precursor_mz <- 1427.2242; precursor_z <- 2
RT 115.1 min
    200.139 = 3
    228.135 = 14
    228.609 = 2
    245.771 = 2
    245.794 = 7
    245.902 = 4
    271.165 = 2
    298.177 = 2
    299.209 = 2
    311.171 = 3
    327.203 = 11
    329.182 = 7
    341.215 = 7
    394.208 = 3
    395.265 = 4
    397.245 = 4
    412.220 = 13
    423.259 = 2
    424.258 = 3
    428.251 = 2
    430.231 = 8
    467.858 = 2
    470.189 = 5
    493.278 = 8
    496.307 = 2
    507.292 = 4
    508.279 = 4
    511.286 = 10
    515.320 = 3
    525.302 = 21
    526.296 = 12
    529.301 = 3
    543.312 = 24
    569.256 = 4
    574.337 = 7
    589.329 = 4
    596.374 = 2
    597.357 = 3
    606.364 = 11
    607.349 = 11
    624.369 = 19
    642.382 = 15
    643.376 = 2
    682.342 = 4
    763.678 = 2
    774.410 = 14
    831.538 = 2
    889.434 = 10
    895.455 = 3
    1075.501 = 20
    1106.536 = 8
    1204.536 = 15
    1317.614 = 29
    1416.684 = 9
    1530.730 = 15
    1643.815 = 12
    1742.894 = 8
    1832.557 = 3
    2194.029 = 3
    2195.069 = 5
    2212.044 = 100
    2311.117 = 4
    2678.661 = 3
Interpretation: TTINLVPENEVLNVLEGEDAETNALR (confidence 99%)
PTMs: none
Elemental formula: C121H201N33O46
Monoisotopic mass: 2852.4403 Da
Precursor error: -2.3 ppm
Share of listed intensity explained: 76%
Cleavages seen: 13 of 25
Protein: DNA topoisomerase 1 (topA, P06612)
Peak assignments: y20 at 2212.044, y12 at 1317.614, b5 at 543.312, b5-H2O at 525.302, y10 at 1075.501, b6-H2O at 624.369, b6 at 642.382, y11 at 1204.536, y14 at 1530.730, int(IN) at 228.135, y7 at 774.410, b4-H2O at 412.220, y15 at 1643.815, int(NLV) at 327.203, y8 at 889.434, y13 at 1416.684, y16 at 1742.894, y20++ at 1106.536, b4 at 430.231, y5 at 574.337, int(TIN) at 329.182, int(INL) at 341.215, int(PENE) at 470.189, y20-NH3 at 2195.069, int(PENEVL) at 682.342, y21 at 2311.117, int(PENEV) at 569.256, int(IN-CO) at 200.139, int(TIN-H2O) at 311.171, a5 at 515.320, y20-H2O at 2194.029, b3-H2O at 298.177

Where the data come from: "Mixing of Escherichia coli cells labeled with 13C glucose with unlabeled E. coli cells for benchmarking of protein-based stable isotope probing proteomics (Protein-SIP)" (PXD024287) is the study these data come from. The specimen is from Escherichia coli. Sample details: strain: K-12; material: cell pellet; medium: M9 minimal medium with glucose. Proteins were cut into peptides with trypsin. The peptide ions were fragmented by HCD; the mass spectrometer was Q Exactive Plus.